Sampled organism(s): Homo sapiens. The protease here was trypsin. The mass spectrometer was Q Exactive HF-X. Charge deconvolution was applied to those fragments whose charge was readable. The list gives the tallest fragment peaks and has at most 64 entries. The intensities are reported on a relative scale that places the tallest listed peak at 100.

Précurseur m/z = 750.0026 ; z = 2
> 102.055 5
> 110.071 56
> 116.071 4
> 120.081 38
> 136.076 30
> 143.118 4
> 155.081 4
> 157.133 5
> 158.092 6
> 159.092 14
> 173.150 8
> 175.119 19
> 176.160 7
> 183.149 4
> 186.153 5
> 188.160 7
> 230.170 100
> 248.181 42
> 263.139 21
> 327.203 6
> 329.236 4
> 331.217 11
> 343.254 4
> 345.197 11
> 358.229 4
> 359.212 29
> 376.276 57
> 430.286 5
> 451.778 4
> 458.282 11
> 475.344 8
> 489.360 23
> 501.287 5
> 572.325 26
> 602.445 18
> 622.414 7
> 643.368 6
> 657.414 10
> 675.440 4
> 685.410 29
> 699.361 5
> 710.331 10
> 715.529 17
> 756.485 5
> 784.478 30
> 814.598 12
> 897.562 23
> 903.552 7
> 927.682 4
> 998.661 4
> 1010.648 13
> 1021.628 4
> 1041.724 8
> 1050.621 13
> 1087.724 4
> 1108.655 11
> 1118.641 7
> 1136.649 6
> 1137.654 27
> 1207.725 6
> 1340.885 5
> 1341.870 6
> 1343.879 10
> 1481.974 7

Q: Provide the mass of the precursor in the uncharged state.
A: 1497.991 Da; that is (m/z − 1.00728) times 2.

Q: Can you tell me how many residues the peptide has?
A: Peptide length = 9 residues.

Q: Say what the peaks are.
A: 102.055 is imm E, 230.170 is whole tag, 327.203 is internal VNL, 331.217 is a1, 359.212 is b1, 376.276 is y1, 430.286 is a2, 458.282 is b2, 489.360 is y2, 572.325 is b3, 602.445 is y3, 657.414 is a4, 685.410 is b4, 715.529 is y4, 756.485 is a5, 784.478 is b5, 814.598 is y5, 897.562 is b6, 927.682 is y6, 1010.648 is b7, 1041.724 is y7

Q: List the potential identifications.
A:
- [TMT6plex]-EVNLVLLLK[TMT6plex] | very strong

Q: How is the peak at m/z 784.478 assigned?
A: The peak at m/z 784.478 is b5: the first 5 residues (EVNLV), charge 1+.

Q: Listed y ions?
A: y1, y2, y3, y4, y5, y6 and y7.

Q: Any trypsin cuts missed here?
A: No missed sites.

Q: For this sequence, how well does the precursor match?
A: We calculate m/z 750.0023, so the error is +0.4 ppm.